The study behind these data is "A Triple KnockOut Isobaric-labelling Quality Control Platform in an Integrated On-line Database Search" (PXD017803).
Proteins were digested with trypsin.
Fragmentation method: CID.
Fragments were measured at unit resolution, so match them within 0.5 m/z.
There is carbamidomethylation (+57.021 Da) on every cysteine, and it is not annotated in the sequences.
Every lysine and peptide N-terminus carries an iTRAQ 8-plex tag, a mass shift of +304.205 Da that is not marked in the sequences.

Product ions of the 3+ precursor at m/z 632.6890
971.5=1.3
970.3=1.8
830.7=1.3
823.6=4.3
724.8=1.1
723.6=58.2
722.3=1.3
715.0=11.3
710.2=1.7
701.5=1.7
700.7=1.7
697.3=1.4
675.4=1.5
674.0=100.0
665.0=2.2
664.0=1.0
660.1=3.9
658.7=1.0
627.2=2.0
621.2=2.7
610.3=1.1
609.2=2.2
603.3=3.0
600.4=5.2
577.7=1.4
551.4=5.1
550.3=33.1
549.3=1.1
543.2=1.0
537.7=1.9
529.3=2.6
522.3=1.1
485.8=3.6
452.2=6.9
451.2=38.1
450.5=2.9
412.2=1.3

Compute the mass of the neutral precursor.
Computed: 1895.045 Da. Method: (m/z − 1.00728) × 3.

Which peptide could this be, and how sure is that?
QNYLFDNFVK (0.99)

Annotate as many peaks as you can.
451.2 y1, 452.2 y1 13C, 485.8 b5^2, 529.3 b2-H2O, 550.3 y2, 551.4 y2 13C, 600.4 b7^2, 665.0 b8-H2O^2, 674.0 b8^2, 723.6 b9^2

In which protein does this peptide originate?
Cysteine--tRNA ligase (YNL247W, P53852), residues 116 to 125.

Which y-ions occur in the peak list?
y1 and y2.